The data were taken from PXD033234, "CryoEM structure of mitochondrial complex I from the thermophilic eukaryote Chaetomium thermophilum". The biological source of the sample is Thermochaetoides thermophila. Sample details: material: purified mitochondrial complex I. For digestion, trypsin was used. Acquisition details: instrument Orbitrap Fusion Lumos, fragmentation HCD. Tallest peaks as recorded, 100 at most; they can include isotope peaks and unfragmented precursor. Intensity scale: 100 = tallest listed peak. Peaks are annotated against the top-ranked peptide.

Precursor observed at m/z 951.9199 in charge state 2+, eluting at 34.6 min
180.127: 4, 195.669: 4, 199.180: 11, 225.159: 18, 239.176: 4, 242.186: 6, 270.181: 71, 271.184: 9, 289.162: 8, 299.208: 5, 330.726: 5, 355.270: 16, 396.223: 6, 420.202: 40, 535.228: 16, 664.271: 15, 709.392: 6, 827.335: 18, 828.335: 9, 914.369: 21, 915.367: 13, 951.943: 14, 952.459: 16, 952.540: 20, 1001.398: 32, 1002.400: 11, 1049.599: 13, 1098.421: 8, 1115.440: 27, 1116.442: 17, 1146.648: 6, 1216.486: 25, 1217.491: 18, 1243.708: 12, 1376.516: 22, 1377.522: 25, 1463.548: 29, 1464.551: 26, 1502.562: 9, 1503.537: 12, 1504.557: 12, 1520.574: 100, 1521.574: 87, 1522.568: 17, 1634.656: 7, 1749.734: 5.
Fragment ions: y2 (289.162), y3 (420.202), y4 (535.228), y5 (664.271), y6 (827.335), y7 (914.369), y8 (1001.398), y9 (1115.440), y10 (1216.486), y11 (1376.516), y12 (1463.548), y13 (1520.574), b3 (270.181), y9-NH3 (1098.421), y13-H2O (1502.562), y13-NH3 (1503.537), a3 (242.186), b3 13C (271.184), y6 13C (828.335), y7 13C (915.367), y8 13C (1002.400), y9 13C (1116.442), y10 13C (1217.491), y11 13C (1377.522), y12 13C (1464.551), y13 13C (1521.574), y13 13C2 (1522.568)
Candidates, best first:
#1 VGLIGSC[Carbamidomethyl]TNSSYEDMNR (prob. 99%)
PTMs: carbamidomethylation on C7 | Molecular formula: C76H123N23O30S2 | Precursor mass error: +0.3 ppm | Matched intensity: 79% | Bonds covered: 13 of 16 | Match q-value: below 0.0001 | From protein: Aconitate hydratase, mitochondrial (CTHT_0048840, G0SB45) | Position in protein: 363-379 | Precursor neutral mass: 1901.825 Da | Residues whose order the peaks leave open: V1-L3, N16-R17